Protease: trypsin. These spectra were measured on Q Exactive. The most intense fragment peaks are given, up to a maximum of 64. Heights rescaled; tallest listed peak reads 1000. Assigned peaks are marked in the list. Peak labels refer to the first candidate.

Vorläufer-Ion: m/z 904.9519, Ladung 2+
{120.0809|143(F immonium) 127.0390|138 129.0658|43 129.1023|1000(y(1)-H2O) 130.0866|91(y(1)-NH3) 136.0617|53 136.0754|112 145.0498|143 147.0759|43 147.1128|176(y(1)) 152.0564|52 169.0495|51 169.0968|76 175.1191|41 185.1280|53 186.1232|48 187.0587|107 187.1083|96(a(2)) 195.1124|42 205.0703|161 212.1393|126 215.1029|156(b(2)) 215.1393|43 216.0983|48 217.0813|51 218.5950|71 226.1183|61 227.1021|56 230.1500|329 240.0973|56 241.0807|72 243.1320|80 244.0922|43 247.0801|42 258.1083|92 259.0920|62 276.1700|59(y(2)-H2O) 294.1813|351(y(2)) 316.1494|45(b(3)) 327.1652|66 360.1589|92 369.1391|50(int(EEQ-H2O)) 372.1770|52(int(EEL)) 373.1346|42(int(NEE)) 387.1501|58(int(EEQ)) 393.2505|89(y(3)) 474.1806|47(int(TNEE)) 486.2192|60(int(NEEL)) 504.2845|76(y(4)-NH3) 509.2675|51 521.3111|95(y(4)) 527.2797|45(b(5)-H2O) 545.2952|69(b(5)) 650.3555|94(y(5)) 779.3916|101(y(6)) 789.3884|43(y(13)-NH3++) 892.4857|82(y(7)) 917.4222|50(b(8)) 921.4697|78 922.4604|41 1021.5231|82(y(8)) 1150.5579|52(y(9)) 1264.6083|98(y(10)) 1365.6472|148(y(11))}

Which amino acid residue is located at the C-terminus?
Lysine, i.e. K.

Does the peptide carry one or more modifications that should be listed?
None to report.

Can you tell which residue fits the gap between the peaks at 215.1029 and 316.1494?
With a residue mass of 101.0477, threonine (T) matches the gap of 101.0465.

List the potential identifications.
VDTKTNEELEEQVFK
Conf.: 99%

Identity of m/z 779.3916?
m/z 779.3916 is due to y(6), that is, the last 6 residues (EEQVFK), charge 1+.

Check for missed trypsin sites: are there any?
1 missed, following K4.

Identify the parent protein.
RanBD1 domain-containing protein (CC77DRAFT_1011550, A0A177DCP2, Alternaria alternata), residues 889 to 903 (shared; other genes: 1).